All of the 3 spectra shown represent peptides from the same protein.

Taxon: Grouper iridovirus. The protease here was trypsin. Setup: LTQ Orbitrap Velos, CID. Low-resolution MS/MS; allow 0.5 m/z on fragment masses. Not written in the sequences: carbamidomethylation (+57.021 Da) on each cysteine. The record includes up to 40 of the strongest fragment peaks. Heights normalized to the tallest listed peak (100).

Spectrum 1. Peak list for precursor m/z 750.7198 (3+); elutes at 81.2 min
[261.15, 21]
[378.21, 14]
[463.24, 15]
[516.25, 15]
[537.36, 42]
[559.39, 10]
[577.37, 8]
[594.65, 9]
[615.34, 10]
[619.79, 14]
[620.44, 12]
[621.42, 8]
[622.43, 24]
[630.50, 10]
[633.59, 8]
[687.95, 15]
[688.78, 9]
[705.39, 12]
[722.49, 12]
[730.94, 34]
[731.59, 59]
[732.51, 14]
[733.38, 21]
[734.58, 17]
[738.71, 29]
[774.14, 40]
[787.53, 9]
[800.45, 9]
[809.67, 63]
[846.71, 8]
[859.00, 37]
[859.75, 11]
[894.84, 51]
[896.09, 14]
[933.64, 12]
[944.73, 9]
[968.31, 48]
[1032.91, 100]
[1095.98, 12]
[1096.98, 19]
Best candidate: SVEFAVAATDCIAKEVVDPTK (firm)
Peak annotations:
- b4, 463.24
- b5-H2O or y14³⁺, 516.25
- y5, 559.39
- b6-H2O, 615.34
- y11²⁺, 630.50
- y12²⁺, 687.95
- y13²⁺, 738.71
- y14²⁺, 774.14
- y7, 787.53
- y15-H2O²⁺, 800.45
- y15²⁺, 809.67
- b16²⁺, 846.71
- y16²⁺, 859.00
- y17²⁺, 894.84
- y18²⁺, 968.31
- y19²⁺, 1032.91

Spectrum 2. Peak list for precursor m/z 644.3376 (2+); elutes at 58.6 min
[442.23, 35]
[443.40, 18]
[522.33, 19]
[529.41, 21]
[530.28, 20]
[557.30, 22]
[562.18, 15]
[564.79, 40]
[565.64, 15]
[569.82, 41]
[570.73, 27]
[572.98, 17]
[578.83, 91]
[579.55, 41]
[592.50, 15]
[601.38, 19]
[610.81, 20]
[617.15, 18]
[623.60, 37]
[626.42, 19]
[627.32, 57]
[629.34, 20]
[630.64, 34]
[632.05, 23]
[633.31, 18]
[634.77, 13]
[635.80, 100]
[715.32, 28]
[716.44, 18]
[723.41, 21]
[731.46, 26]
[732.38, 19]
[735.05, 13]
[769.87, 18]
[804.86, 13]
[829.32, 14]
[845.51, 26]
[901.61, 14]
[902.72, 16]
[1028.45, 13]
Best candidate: EVVDPTKCNLL (good)
Peak annotations:
- b5-H2O or b9²⁺, 522.33
- b10²⁺, 578.83
- precursor-H2O²⁺, 635.80
- y7, 845.51

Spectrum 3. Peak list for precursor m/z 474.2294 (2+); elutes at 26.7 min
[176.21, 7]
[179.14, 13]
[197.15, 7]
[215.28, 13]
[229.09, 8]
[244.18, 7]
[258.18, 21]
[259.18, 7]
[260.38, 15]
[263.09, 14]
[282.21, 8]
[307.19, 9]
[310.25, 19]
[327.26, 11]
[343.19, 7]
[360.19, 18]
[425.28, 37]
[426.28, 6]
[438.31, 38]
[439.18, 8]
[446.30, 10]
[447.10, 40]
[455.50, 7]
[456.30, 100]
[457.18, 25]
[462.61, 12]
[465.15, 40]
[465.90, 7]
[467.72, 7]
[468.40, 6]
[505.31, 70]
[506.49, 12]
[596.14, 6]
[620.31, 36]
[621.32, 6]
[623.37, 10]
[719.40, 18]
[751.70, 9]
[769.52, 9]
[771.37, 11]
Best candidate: EVVDPTKC (firm)
Peak annotations:
- y1, 179.14
- b2, 229.09
- y4-H2O²⁺, 244.18
- y2, 307.19
- b3-H2O, 310.25
- y6²⁺, 360.19
- b4-H2O, 425.28
- precursor-H2O²⁺, 465.15
- y4, 505.31
- y4 13C, 506.49
- y5, 620.31
- y5 13C, 621.32
- b6-H2O, 623.37
- y6, 719.40
- b7, 769.52

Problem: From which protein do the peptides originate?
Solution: Alpha-2-HS-glycoprotein (AHSG, P12763, Bos taurus).

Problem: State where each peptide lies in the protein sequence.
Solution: SVEFAVAATDCIAKEVVDPTK (198-218), EVVDPTKC (212-219), EVVDPTKCNLL (212-222).

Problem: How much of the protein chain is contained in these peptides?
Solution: Sequence coverage: 25/359 residues, 7%.